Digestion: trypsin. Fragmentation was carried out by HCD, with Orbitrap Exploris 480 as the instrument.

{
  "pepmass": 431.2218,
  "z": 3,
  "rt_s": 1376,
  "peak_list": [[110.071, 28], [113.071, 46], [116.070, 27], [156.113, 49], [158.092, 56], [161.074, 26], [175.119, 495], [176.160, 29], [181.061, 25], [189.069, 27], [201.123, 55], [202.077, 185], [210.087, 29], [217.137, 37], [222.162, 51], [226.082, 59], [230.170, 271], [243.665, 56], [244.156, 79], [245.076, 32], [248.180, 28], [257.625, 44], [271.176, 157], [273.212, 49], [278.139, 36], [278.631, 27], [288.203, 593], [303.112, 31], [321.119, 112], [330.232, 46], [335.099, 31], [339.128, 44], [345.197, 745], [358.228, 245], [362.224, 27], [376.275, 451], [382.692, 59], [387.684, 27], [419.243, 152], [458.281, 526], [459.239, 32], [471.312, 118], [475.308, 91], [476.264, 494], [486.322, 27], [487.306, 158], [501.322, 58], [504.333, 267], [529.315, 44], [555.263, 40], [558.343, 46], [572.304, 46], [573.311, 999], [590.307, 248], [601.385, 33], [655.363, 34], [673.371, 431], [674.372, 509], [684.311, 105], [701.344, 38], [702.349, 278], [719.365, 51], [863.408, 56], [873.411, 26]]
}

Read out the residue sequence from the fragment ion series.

Neutral mass 1290.644 Da (precursor m/z 431.2218, 3+).

y-ion series, C-terminus onward, starting at 19.018 (water plus a proton):
y1 175.119: +156.101 = R
y2 288.203: +113.084 = L/I
y3 419.243: +131.040 = M
y4 476.264: +57.021 = G
y5 590.307: +114.043 = N
Delta mass, final y ion to intact peptide (MH+): 701.34 = a gap of unknown composition

Start at 1.007 (a proton) and follow the b series from the N-terminus:
b1 345.197: +344.190 = D with the terminal +229.16
b2 458.281: +113.084 = L/I
b3 573.311: +115.030 = D
b4 702.349: +129.038 = E
b6 873.411: +171.062 = perhaps G + N (order unknown)
Remaining mass between the last b ion and MH+ - H2O: 400.23 = a gap of unknown composition

Match = (tmt)-DLDENGMIR, mass (calc.) = 1290.644 Da. Caveat: nothing in these steps tells L from I.

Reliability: 0.99
Fragment annotation: 158.092: y1-NH3, 161.074: GM-CO internal, 175.119: y1, 189.069: GM internal, 230.170: tag ion, 245.076: DE internal, 271.176: y2-NH3, 288.203: y2, 303.112: NGM internal, 345.197: b1, 419.243: y3, 458.281: b2, 459.239: y4-NH3, 476.264: y4, 573.311: b3, 590.307: y5, 701.344: y6-H2O, 702.349: b4, 873.411: b6